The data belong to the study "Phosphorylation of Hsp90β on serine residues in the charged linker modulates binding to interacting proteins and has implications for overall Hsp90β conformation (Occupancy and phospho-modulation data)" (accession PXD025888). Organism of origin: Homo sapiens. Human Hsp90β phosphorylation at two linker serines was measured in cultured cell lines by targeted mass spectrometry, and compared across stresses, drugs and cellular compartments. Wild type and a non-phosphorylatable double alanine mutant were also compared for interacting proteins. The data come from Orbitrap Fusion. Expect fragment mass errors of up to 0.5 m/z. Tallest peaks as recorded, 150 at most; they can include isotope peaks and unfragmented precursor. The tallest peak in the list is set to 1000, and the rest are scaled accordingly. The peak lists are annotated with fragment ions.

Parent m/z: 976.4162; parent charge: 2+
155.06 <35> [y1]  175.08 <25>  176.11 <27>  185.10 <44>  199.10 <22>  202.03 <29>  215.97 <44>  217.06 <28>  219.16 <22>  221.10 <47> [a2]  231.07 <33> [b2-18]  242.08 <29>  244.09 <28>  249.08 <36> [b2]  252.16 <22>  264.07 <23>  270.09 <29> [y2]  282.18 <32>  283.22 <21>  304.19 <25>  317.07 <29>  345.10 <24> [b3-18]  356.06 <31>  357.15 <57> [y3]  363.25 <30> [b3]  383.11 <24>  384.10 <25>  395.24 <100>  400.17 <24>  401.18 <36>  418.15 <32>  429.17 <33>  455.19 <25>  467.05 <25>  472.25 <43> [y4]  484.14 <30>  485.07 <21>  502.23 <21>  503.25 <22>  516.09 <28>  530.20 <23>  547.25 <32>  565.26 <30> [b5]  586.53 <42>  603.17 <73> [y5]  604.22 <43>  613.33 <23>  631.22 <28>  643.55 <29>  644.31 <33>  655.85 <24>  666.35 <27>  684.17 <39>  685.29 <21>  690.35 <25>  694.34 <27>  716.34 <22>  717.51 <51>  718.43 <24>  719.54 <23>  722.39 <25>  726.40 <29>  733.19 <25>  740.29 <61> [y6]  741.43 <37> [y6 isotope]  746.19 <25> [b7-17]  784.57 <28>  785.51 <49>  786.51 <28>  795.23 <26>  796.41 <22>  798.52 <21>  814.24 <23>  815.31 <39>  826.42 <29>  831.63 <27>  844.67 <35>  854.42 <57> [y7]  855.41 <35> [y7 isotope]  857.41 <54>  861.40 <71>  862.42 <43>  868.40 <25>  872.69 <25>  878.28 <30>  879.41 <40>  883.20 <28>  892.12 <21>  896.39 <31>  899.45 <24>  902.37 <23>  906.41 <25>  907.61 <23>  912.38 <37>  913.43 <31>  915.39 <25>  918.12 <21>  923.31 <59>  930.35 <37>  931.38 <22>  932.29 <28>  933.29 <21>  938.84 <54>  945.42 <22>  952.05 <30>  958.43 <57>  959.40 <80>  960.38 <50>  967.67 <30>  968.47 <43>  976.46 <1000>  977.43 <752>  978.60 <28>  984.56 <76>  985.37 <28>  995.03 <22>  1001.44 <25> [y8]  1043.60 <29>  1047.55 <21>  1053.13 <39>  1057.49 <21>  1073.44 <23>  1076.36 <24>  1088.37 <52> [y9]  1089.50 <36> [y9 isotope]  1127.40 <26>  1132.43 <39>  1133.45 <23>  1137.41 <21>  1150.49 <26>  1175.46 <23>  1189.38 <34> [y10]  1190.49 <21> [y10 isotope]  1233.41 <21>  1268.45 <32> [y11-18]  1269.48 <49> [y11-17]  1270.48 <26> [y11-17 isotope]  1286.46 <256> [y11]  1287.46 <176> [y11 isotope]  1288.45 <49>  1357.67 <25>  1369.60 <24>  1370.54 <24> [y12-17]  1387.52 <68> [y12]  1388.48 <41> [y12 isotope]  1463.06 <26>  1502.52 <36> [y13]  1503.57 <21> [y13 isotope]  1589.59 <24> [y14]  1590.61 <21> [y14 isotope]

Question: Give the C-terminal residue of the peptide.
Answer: Lysine (K)

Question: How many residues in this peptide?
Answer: Its length is 17 residues.

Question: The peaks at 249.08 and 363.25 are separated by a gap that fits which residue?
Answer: That is a gap of 114.17, so it matches asparagine (N) (residue mass 114.04).

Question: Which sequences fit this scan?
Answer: FTNSDTPTSFNHMDSDK(+8.01), 99%

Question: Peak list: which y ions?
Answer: y1, y2, y3, y4, y5, y6, y7, y8, y9, y10, y11, y12, y13 and y14.

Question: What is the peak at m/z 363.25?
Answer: The peak at m/z 363.25 is b3: the first 3 residues (FTN), charge 1+.

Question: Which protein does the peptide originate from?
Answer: Torsin-1A-interacting protein 2 (TOR1AIP2, Q8NFQ8), residues 426 to 442.

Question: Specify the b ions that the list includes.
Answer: b2, b3 and b5.